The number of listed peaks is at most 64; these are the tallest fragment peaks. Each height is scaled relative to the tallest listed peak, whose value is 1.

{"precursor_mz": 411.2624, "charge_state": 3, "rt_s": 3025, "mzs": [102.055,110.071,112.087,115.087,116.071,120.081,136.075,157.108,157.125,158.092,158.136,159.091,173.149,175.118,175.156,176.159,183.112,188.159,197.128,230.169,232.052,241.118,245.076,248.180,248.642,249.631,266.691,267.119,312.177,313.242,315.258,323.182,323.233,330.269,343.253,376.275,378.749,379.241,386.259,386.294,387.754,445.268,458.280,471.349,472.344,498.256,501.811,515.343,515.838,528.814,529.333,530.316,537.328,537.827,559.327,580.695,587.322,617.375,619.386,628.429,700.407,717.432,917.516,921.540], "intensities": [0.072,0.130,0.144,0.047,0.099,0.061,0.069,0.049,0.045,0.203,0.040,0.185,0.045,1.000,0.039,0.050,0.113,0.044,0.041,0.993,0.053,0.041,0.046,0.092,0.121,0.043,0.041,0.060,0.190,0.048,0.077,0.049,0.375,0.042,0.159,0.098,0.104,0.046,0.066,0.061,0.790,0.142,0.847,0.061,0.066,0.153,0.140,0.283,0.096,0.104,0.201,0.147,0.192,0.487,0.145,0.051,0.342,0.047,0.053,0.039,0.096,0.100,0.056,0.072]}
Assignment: (tmt)-LDELGVK(tmt)
Certainty: 0.75
Measured neutral mass: 1230.765 Da
Peak assignments:
376.275,y1
266.691,y3++
323.233,y4++
387.754,y5++
445.268,y6++
343.253,b1
458.280,b2
587.322,b3
700.407,b4
515.343,y3-NH3
628.429,y4-NH3
378.749,y5-H2O++
379.241,y5-NH3++
315.258,a1
559.327,a3
102.055,imm(E)
230.169,cleaved tag

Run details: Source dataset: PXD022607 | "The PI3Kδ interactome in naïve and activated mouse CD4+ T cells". The sample originates from Mus musculus. Recorded for this sample: material: CD4+ T cell blasts; extract: streptavidin affinity purification; mixed: p110δ-AviTag vs control pull-down, unstimulated vs TCR-stimulated. Proteolytic enzyme: trypsin. How were the spectra acquired? On Q Exactive Plus, using HCD.